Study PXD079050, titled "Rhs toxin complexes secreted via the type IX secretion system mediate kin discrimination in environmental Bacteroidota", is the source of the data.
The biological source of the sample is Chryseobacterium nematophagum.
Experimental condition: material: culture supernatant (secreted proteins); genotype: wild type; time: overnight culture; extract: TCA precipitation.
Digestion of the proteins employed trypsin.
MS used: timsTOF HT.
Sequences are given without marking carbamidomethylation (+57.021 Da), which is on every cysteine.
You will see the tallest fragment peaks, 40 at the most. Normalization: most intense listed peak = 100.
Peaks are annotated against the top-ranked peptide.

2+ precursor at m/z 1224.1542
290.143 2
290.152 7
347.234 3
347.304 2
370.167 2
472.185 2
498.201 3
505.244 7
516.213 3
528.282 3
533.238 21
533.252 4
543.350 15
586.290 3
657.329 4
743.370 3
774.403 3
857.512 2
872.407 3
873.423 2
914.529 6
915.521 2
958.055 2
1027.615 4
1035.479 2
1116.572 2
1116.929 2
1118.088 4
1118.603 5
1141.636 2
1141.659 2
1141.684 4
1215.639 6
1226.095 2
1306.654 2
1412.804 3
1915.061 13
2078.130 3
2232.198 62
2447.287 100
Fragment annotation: 347.23 -> y3; 543.35 -> y5; 857.51 -> y8; 914.53 -> y9; 1027.62 -> y10; 1141.66 -> y11; 1412.80 -> y14; 1915.06 -> y18; 2078.13 -> y19; 2232.20 -> y21; 370.17 -> b4; 533.24 -> b5; 743.37 -> b7; 872.41 -> b8; 1035.48 -> b9; 1306.65 -> b12; 516.21 -> b5-NH3; 505.24 -> a5; 1215.64 -> precursor-NH3++; 2447.29 -> precursor; 528.28 -> internal PGYPI; 657.33 -> internal PGYPIE
Proposed sequence: TNPGYPIEYTAVNIGSNLPVTVK (confidence 99%)
Mods: none; Molecular formula: C111H175N27O35; Theoretical neutral mass: 2446.2744 Da; Matched intensity: 83%; Measured neutral mass: 2446.294 Da; Order not shown by the fragments: T1-N2, P3-G4, P6-I7, T10-V12, S16-L18, P19-V20, T21-K23